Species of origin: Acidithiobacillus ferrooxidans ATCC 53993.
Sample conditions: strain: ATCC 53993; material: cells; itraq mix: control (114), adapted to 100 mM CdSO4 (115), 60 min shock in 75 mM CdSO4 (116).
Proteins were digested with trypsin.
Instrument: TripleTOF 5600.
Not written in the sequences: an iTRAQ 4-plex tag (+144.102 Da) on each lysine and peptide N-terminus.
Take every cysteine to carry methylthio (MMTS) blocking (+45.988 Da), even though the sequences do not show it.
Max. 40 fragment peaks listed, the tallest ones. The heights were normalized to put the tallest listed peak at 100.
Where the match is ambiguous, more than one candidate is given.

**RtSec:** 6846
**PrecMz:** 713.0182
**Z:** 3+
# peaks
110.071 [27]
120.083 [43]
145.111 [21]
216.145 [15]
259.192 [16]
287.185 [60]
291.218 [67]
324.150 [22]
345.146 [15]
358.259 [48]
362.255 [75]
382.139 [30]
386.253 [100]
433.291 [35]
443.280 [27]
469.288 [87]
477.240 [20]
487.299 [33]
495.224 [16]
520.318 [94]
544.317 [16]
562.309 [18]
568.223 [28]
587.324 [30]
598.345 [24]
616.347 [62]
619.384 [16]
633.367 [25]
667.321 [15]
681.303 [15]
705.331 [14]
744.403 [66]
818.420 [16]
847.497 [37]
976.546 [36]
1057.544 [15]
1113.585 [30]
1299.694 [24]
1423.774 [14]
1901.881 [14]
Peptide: AVAM[Oxidation]DGLMASGALSDPLDSR - fairly high
PTMs: oxidation on M4
Theoretical neutral mass: 2136.0313 Da
Backbone bonds with an ion: 5 of 19
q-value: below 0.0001
Observed mass: 2136.033 Da
Order not shown by the fragments: V2-A3, M4-G6, M8-D15, P16-R20
Interpreted peaks: [(587.324, "y5"), (216.145, "b1"), (386.253, "b3"), (705.331, "b6"), (818.420, "b7"), (469.288, "b4-CH4SO"), (358.259, "a3"), (145.111, "intact tag")]